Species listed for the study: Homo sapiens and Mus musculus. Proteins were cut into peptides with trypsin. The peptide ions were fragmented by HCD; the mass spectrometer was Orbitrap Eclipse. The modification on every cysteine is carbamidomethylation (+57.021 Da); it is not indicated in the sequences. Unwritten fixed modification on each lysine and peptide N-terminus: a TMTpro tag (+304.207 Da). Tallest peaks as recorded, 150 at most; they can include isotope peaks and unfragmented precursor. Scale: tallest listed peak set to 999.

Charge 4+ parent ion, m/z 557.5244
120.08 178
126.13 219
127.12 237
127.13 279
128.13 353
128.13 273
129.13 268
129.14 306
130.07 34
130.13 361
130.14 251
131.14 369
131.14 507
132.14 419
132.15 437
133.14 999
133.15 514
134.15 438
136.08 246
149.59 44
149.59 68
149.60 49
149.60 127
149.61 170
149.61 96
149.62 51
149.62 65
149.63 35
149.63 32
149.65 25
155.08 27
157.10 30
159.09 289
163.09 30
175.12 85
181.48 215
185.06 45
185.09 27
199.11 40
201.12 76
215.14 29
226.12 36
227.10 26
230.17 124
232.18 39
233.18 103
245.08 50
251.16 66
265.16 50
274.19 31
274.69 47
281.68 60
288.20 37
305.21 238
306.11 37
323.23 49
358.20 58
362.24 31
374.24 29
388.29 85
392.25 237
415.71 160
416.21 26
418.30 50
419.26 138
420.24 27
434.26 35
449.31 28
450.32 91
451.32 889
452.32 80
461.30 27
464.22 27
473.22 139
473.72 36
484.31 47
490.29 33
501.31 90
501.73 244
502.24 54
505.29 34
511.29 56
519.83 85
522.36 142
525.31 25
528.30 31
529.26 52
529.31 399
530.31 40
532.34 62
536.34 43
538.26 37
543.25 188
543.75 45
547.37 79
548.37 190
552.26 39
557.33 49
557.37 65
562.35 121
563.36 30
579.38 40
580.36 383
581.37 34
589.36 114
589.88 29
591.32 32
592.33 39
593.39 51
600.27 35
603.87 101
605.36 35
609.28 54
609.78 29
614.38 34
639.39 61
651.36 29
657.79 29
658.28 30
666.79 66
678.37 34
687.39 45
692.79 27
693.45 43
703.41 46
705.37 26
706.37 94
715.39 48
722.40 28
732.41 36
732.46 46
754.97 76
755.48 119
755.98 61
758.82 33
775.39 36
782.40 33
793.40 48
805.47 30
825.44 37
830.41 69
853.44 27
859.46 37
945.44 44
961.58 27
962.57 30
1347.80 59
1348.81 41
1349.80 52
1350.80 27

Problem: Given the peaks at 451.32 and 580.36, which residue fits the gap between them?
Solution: The gap equals 129.04 and corresponds to glutamate (E), which has a residue mass of 129.04.

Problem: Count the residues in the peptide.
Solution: The peptide is 14 residues long.

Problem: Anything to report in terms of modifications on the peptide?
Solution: None to report.

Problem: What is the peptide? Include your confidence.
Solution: SHWDDGTNDSDLEK 0.99

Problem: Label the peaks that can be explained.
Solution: 126.13: reporter | 127.12: reporter | 127.13: reporter | 128.13: reporter | 128.13: reporter | 129.13: reporter | 129.14: reporter | 130.13: reporter | 130.14: reporter | 131.14: reporter | 131.14: reporter | 132.14: reporter | 132.15: reporter | 133.14: reporter | 133.15: reporter | 134.15: reporter | 159.09: immonium W | 265.16: b(2)²⁺ | 281.68: y(2)-H2O²⁺ | 305.21: whole tag | 358.20: b(3)²⁺ | 392.25: b(1) | 415.71: b(4)²⁺ | 416.21: b(4)²⁺ M+1 | 451.32: y(1) | 452.32: y(1) M+1 | 464.22: b(5)-H2O²⁺ | 473.22: b(5)²⁺ | 473.72: b(5)²⁺ M+1 | 501.31: a(2) | 501.73: b(6)²⁺ | 502.24: b(6)²⁺ M+1 | 511.29: b(2)-H2O | 529.31: b(2) | 530.31: b(2) M+1 | 543.25: b(7)-H2O²⁺ | 543.75: b(7)-H2O²⁺ M+1 | 552.26: b(7)²⁺ | 562.35: y(2)-H2O | 563.36: y(2)-H2O M+1 | 580.36: y(2) | 581.37: y(2) M+1 | 600.27: b(8)-H2O²⁺ | 609.28: b(8)²⁺ | 609.78: b(8)²⁺ M+1 | 657.79: b(9)-H2O²⁺ | 658.28: b(9)-NH3²⁺ | 666.79: b(9)²⁺ | 687.39: a(3) | 693.45: y(3) | 715.39: b(3) | 758.82: b(11)-H2O²⁺ | 830.41: b(4) | 945.44: b(5)
Probable second peptide in the scan: GTENSFPSPK (3+), giving 548.37: y(2) | 592.33: b(3) | 706.37: b(4) | 732.46: y(4) | 793.40: b(5)